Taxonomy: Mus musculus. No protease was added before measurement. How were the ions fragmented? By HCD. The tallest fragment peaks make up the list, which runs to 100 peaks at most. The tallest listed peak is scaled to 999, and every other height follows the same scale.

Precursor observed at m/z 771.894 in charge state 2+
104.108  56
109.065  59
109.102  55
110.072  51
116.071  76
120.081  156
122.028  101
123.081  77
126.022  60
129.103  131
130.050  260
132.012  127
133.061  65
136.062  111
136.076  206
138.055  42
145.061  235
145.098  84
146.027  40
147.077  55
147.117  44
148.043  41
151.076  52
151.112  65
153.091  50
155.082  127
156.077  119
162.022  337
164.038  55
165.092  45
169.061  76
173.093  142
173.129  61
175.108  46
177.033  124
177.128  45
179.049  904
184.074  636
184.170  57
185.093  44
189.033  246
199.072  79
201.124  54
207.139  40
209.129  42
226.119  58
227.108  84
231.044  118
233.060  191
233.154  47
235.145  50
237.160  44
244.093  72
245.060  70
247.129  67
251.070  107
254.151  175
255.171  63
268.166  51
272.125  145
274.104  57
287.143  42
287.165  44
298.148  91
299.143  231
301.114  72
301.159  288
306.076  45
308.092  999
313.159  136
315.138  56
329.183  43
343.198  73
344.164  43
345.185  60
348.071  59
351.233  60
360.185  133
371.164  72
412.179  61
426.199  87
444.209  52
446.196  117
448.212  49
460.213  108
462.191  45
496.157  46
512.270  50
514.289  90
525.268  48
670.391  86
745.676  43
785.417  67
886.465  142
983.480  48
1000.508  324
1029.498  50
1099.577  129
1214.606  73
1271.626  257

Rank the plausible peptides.
ATVGDVNTDRPGLLD
Estimated confidence: 99%

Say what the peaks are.
247.129 y2
514.289 y5
670.391 y6
785.417 y7
886.465 y8
1000.508 y9
1099.577 y10
1214.606 y11
1271.626 y12
173.093 b2
329.183 b4
444.209 b5
1029.498 b10
983.480 y9-NH3
155.082 b2-H2O
254.151 b3-H2O
426.199 b5-H2O
525.268 b6-H2O
145.098 a2

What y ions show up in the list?
y2, y5, y6, y7, y8, y9, y10, y11 and y12.

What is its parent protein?
Acyl-CoA-binding protein (Dbi, P31786), residues 35 to 49.

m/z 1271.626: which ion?
m/z 1271.626 is labelled y12, which refers to the last 12 residues (GDVNTDRPGLLD), charge 1+.